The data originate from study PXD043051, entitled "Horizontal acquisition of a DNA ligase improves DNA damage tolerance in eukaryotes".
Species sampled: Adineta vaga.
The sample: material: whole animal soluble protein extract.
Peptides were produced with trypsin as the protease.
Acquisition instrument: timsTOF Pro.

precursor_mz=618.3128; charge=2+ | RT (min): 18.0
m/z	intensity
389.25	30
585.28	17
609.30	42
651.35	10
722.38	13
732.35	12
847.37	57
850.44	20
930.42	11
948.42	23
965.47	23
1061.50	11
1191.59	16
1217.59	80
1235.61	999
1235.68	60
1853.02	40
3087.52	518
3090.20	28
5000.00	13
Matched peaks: 389.25 (y3), 585.28 (b5), 609.30 (prec-H2O++), 651.35 (y5), 722.38 (y6), 732.35 (b6), 847.37 (b7), 850.44 (y7), 948.42 (b8), 965.47 (y8), 1061.50 (b9), 1235.61 (prec)
Sequence: NRDQAFDTIR
Certainty: probable
PTMs: none | Elemental formula: C51H82N18O18 | Calculated monoisotopic mass: 1234.6054 Da | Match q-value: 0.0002 | Precursor neutral mass: 1234.611 Da